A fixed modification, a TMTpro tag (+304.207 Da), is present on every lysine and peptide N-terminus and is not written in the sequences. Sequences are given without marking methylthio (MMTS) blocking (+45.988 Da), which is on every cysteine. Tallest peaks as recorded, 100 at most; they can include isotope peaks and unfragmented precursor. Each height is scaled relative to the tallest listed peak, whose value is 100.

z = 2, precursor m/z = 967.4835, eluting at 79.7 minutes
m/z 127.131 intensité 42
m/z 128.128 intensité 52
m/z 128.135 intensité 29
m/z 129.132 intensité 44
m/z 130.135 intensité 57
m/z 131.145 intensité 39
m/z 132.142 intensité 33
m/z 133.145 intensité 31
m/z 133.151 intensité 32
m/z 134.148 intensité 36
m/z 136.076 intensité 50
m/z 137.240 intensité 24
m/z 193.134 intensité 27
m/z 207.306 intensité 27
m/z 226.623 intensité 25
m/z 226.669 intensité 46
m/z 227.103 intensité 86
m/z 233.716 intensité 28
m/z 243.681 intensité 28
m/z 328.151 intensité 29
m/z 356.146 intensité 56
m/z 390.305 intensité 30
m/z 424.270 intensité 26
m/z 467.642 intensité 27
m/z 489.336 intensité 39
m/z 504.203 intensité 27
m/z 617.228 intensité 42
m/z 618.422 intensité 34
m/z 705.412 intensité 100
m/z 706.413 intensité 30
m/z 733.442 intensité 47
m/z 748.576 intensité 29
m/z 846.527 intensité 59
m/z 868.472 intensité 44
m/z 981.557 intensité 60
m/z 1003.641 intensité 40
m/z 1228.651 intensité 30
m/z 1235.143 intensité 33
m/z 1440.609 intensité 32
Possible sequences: {"LASEYLTPEEMVTF": 0.60}
Marked peaks: reporter ion = 127.131; reporter ion = 128.128; reporter ion = 128.135; reporter ion = 129.132; reporter ion = 130.135; reporter ion = 131.145; reporter ion = 132.142; reporter ion = 133.145; reporter ion = 133.151; reporter ion = 134.148; immonium Y = 136.076; internal-TPE = 328.151; internal-PEE = 356.146; a(1) = 390.305; b(2) = 489.336; b(4) = 705.412; b(4) iso1 = 706.413; b(5) = 868.472; b(6) = 981.557

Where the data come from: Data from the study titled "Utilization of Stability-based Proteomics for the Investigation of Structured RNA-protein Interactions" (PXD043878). Organism of origin: Homo sapiens. Experimental condition: strain: LNCaP; material: nuclear lysate. Protease: trypsin. Acquisition details: instrument Orbitrap Exploris 480, fragmentation HCD.